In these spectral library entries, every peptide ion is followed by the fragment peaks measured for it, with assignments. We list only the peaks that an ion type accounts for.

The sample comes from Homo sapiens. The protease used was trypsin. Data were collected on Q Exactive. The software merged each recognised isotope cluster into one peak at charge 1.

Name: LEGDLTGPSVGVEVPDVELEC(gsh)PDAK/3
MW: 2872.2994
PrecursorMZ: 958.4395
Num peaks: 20
147.1114 7 y1
201.1226 14 y2-NH3
215.1383 16 a2
218.1489 42 y2
243.1331 17 b2
286.1382 20 GDL internal
312.1543 25 VPD internal
415.1838 15 b4
430.2316 41 y4
441.1982 42 EVPD internal
751.8087 19 y11-H2O(2+)
838.2988 36 y5
967.3559 19 y6
969.4858 25 b10
1026.5105 35 b11
1080.4148 32 y7
1209.4728 19 y8
1254.6232 100 b13
1308.5367 24 y9
1520.6262 48 y11
Assignment confidence: probable

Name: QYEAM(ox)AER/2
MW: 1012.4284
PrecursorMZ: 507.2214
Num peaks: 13
175.1180 78 y1
264.1343 16 a2
274.1186 23 b2-H2O
304.1599 29 y2
375.1977 76 y3
403.1554 16 b3-H2O
458.2314 26 y4-CH4SO
498.2118 100 precursor-H2O(2+)
522.2346 24 y4
529.2753 71 y5-CH4SO
593.2701 76 y5
658.3173 84 y6-CH4SO
722.3169 51 y6
Assignment confidence: secure